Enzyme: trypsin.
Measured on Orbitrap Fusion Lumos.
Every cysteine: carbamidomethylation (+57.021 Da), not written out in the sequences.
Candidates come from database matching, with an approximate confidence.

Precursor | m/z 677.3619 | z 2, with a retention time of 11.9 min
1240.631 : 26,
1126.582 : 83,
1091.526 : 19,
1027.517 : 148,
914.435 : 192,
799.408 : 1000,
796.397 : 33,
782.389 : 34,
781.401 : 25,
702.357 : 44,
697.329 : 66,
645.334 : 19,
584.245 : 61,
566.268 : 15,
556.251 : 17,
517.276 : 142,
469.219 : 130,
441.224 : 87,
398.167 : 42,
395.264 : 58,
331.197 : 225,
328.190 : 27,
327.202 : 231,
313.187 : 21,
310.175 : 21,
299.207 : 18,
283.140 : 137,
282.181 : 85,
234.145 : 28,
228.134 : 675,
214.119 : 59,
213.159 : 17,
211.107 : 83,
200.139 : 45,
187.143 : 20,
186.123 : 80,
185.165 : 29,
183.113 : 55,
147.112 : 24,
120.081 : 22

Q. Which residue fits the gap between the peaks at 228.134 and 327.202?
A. The residue matching the gap of 99.068 is valine (V), residue mass 99.068.

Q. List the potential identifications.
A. INVLDPGQWPSK [very high, 99%]

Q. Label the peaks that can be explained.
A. [(147.112, "y(1)"), (185.165, "internal VL-CO"), (186.123, "internal NV-CO"), (200.139, "a(2)"), (211.107, "b(2)-NH3"), (213.159, "internal VL"), (214.119, "internal NV"), (228.134, "b(2)"), (234.145, "y(2)"), (283.140, "internal PGQ"), (299.207, "a(3)"), (310.175, "b(3)-NH3"), (313.187, "y(3)-H2O"), (327.202, "b(3)"), (331.197, "y(3)"), (398.167, "internal DPGQ"), (469.219, "internal PGQW"), (517.276, "y(4)"), (566.268, "internal PGQWP"), (645.334, "y(5)"), (702.357, "y(6)"), (781.401, "y(7)-H2O"), (782.389, "y(7)-NH3"), (799.408, "y(7)"), (914.435, "y(8)"), (1027.517, "y(9)"), (1126.582, "y(10)"), (1240.631, "y(11)")]